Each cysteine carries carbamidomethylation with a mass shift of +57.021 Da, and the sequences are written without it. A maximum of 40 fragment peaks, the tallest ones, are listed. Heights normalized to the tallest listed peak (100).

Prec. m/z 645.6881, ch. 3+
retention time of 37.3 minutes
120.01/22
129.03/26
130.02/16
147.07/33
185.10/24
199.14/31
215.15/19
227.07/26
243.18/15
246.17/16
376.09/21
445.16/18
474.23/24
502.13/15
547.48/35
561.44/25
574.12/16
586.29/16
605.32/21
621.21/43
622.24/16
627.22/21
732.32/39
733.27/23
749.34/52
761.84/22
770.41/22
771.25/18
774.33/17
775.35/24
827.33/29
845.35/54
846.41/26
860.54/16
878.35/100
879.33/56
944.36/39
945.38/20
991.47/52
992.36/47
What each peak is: 147.07 [y1]; 246.17 [y2]; 474.23 [y4]; 621.21 [y5]; 749.34 [y6]; 878.35 [y7]; 991.47 [y8]; 227.07 [b2]; 445.16 [b4]; 774.33 [b7]; 944.36 [b9]; 129.03 [y1-H2O]; 732.32 [y6-NH3]; 827.33 [b8-H2O]; 199.14 [a2]; 845.35 [b8 or b15^2+]; 120.01 [F immonium]; 622.24 [y5 13C]; 733.27 [y6-NH3 13C]; 879.33 [y7 13C]; 945.38 [b9 13C]
Candidates, best first:
1. LLAM(+15.99)LDTAVLEQFDLVK (confidence 0.99)
Modifications: oxidation on M4 | Precursor error: -0.5 ppm | Matched intensity: 64% | Protein: Integrator complex subunit 1 (IntS1, Q9W1C5) | Residues: 1193-1209 | Species: Drosophila melanogaster

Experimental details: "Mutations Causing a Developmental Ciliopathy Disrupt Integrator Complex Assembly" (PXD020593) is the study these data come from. Species listed for the study: Drosophila melanogaster and Homo sapiens. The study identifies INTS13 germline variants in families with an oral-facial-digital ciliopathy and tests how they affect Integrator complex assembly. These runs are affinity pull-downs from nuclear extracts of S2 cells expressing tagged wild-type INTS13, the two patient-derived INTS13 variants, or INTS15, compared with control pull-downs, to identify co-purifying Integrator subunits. The sample: strain: S2. Enzyme used for proteolysis: trypsin. Data were collected on Orbitrap Fusion. MS2 resolution: low (0.5 m/z tolerance).